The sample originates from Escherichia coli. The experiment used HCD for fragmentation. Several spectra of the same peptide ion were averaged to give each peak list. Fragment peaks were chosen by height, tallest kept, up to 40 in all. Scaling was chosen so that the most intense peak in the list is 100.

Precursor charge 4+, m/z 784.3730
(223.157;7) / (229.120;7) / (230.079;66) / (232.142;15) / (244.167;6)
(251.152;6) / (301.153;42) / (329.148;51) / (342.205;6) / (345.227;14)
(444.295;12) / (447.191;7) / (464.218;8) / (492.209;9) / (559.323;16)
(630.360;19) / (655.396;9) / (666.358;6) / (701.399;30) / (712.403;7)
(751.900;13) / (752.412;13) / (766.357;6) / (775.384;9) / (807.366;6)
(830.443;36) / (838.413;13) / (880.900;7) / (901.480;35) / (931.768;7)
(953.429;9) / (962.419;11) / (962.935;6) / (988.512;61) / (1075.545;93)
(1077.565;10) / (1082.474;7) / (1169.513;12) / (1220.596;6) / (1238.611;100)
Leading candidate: LDLYGKVDGLHYFSDNKSEDGDQTYVR
Estimated probability: 0.90
Modified residues: none; Calculated mass: 3133.4629 Da; Residues the ladder does not order: L1-D2, Y4-H11, S14-K17, G21-D22, Q23-R27
Peak assignments: 229.120 b2, 342.205 b3, 666.358 y5, 752.412 b13-H2O^2+, 766.357 b20^3+, 807.366 y14^2+, 838.413 y7, 880.900 y15^2+, 931.768 y24^3+, 953.429 y8, 962.419 y16^2+, 962.935 y16^2+ iso1, 1082.474 y9, 1169.513 y10